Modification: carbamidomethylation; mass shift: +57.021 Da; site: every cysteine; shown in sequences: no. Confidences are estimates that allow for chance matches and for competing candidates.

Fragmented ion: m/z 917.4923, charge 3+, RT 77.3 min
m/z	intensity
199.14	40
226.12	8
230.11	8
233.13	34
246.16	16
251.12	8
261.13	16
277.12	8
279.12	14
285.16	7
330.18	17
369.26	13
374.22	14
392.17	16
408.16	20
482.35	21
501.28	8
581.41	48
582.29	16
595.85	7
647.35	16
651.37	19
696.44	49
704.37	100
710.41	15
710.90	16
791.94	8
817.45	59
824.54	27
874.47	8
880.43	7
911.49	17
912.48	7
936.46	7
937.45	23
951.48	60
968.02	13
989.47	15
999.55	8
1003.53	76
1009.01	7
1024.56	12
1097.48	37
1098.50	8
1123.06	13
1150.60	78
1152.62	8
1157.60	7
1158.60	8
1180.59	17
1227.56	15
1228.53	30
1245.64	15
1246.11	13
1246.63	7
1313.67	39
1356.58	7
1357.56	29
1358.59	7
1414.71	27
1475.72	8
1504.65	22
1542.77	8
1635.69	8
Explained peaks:
647.35	y6
704.37	y7
817.45	y8
1003.53	y9
1150.60	y10
1313.67	y11
1414.71	y12
1542.77	y13
369.26	b3
482.35	b4
581.41	b5
696.44	b6
824.54	b7
874.47	b15^2
595.85	b11-18^2
710.41	b13-18^2
791.94	b14-18^2
911.49	precursor-18^3
230.11	int TQ
710.90	b13-18^2 M+1
Peptide: RVLLVDKPDATQTYFWIGNTGISR, 99%
PTMs: none
Elemental formula: C125H196N34O36
Calculated monoisotopic mass: 2749.4551 Da
Bond coverage: 13 of 23
Measured neutral mass: 2749.455 Da
Order not fixed by the main ion series: R1-L3, P8-T11, N19-R24

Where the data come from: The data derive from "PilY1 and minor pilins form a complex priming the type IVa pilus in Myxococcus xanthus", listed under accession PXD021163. Sampled organism(s): Myxococcus xanthus DK 1622. Sample conditions: strain: DK1622 derivative. The protease here was trypsin. Measured on Q Exactive.